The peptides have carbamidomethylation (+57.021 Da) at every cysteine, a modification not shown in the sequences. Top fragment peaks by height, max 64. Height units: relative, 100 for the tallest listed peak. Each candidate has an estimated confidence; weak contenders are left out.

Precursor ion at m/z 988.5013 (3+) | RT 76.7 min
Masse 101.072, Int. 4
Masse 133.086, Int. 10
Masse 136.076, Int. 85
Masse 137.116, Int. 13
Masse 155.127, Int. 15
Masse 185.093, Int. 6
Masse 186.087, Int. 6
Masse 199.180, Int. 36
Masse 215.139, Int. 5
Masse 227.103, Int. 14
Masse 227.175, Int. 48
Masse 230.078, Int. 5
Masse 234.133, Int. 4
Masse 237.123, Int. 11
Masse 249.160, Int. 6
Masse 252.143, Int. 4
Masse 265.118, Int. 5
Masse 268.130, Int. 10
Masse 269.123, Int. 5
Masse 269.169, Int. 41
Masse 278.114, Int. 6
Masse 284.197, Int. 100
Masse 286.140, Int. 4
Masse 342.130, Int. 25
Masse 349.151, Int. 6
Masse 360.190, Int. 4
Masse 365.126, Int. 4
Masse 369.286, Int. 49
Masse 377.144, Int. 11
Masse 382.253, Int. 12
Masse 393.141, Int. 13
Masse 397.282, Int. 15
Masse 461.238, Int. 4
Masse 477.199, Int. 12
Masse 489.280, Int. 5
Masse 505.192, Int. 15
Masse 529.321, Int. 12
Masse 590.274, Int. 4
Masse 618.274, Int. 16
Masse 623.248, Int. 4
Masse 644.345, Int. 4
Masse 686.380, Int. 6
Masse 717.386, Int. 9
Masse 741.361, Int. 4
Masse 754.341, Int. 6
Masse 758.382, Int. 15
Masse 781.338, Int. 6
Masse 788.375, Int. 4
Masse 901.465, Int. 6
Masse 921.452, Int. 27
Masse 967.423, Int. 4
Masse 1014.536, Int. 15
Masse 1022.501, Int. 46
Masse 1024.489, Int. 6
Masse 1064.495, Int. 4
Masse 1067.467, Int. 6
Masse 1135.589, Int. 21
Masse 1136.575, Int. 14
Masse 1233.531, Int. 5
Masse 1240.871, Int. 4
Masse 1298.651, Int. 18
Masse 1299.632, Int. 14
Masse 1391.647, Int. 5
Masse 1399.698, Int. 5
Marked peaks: 155.127 y1 +K(+8.01), 269.169 y2 +N, 382.253 y3 +I, 529.321 y4 +F, 644.345 y5 +D, 758.382 y6 +N, 921.452 y7 +Y, 1022.501 y8 +T, 1135.589 y9 +L, 1298.651 y10 +Y, 1399.698 y11 +T, 227.175 b2 +LL, 284.197 b3 +G, 397.282 b4 +L, 901.465 b8, 137.116 y1-H2O, 252.143 y2-NH3, 741.361 y6-NH3, 199.180 a2, 369.286 a4, 186.087 internal-GQ, 215.139 internal-LT, 227.103 internal-PE, 230.078 internal-ND, 237.123 internal-TY-CO, 265.118 internal-TY, 278.114 internal-YN, 342.130 internal-PED, 349.151 internal-YGQ, 377.144 internal-NDF, 393.141 internal-YND, 505.192 internal-PEDY, 618.274 internal-PEDYL, 781.338 internal-PEDYLY, 101.072 imm. Q, 136.076 imm. Y
Top hit: LLGLPEDYLYGQTTTYLTYNDFINK(+8.01)
How sure: 0.99
Modified residues: a heavy SILAC label on K25; Monoisotopic mass: 2962.4732 Da; Intensity explained: 80%; Bond coverage: 15 of 24; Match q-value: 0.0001; Protein's organism: Homo sapiens; Precursor neutral mass: 2962.482 Da; Residues the ladder does not order: P5-Y8, L9-T14

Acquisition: The origin of the sample is Homo sapiens. The study seeks nuclear proteins that bind specifically to nucleosomes carrying H2A lysine 119 monoubiquitination. Immobilised unmodified H2A or H2AK119ub1 mononucleosomes were incubated with SILAC light or heavy 293T nuclear extracts, and the pull-downs were combined and analysed in forward and label-swapped reverse experiments, each in duplicate. Protease: trypsin. Precursors were fragmented using HCD; instrument: Q Exactive.